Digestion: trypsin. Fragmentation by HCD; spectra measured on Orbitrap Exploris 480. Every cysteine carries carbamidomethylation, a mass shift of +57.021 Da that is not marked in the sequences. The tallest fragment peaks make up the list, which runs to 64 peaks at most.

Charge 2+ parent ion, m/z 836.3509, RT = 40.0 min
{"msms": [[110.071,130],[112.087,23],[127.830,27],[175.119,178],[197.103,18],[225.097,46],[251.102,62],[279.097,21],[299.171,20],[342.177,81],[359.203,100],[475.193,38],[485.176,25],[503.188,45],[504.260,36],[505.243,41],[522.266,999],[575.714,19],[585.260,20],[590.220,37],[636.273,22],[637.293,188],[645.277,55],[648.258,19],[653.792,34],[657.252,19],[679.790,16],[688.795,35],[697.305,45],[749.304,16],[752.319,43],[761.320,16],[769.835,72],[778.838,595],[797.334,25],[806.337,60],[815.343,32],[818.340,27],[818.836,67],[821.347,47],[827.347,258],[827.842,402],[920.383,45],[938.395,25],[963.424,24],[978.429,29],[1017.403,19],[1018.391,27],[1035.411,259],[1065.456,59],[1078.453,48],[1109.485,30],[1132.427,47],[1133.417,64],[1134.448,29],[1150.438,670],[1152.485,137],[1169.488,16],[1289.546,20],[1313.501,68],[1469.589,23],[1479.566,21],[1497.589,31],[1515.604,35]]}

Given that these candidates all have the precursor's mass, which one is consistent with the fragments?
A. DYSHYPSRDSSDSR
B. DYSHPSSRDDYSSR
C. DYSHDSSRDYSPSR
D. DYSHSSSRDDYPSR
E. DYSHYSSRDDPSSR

The answer is D. Matched ions (b and y): 10 for A, 9 for B, 12 for C, 18 for D and 9 for E.

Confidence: confident, 99%
Peak labels: 175.119 y1 +R, 359.203 y3 +PS, 522.266 y4 +Y, 637.293 y5 +D, 752.319 y6 +D, 585.260 y10(2+), 653.792 y11(2+) +H, 697.305 y12(2+) +S, 778.838 y13(2+) +Y, 279.097 b2 +DY, 503.188 b4 +SH, 590.220 b5 +S, 920.383 b8 +SSR, 1035.411 b9 +D, 1150.438 b10 +D, 1313.501 b11 +Y, 657.252 b11(2+), 1497.589 b13 +PS, 342.177 y3-NH3, 504.260 y4-H2O, 505.243 y4-NH3, 978.429 y8-NH3, 1065.456 y9-NH3, 1152.485 y10-NH3, 1289.546 y11-NH3, 645.277 y11-NH3(2+), 688.795 y12-NH3(2+), 769.835 y13-H2O(2+), 485.176 b4-H2O, 1017.403 b9-H2O, 1018.391 b9-NH3, 1132.427 b10-H2O, 1133.417 b10-NH3, 1479.566 b13-H2O, 251.102 a2, 475.193 a4, 1469.589 a13, 827.347 p-H2O(2+), 827.842 p-NH3(2+), 197.103 int SH-CO, 225.097 int SH, 110.071 immonium H, 112.087 immonium R-NH3